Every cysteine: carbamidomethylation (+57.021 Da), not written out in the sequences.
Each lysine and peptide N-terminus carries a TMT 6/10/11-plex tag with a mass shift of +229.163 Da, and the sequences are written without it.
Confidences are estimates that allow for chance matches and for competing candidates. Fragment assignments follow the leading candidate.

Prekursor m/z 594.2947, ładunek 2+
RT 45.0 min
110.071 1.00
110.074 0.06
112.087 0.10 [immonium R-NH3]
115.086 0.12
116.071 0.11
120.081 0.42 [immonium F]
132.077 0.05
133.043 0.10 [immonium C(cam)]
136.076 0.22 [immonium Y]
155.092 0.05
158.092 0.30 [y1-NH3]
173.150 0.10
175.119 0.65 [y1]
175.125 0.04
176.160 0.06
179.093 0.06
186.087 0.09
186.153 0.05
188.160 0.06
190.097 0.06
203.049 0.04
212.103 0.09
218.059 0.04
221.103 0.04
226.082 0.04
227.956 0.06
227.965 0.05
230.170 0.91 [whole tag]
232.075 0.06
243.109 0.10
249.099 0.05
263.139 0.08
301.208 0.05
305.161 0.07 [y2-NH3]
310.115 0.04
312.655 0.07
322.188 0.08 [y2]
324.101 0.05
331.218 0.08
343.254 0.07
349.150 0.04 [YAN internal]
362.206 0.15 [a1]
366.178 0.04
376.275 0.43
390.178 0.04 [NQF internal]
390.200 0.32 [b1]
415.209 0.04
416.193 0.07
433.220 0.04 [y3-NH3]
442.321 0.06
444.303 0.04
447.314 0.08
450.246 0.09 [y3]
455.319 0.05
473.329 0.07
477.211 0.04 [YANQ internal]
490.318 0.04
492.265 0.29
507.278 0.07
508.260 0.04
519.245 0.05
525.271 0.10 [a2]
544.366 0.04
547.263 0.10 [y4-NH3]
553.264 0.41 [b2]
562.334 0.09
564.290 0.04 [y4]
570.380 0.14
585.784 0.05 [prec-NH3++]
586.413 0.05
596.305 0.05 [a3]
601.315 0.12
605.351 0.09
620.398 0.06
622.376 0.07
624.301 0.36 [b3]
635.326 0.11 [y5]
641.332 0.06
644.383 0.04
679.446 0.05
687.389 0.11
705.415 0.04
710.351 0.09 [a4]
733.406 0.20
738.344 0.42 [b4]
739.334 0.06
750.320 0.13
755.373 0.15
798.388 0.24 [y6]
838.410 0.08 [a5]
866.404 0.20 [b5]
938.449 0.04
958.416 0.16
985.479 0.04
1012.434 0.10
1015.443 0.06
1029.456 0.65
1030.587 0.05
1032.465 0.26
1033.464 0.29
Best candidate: CYANQFR (almost certain, 99%)
Molecular formula: C49[13C]4H79N14[15N]O14S
Theoretical neutral mass: 1186.5756 Da
Bond coverage: 6 of 6
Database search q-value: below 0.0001
Measured neutral mass: 1186.575 Da
Stretches of unproven order: none

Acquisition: The sample was obtained from Drosophila melanogaster. Experimental condition: material: embryos; time: 18-24 h after egg laying; extract: anti-HA immunoprecipitation; mixed conditions: BRWD3-HA IP and Oregon-R control IP, 3 replicates each. Protein cleavage by trypsin. The mass spectrometer used was Orbitrap Fusion, with HCD as the fragmentation method.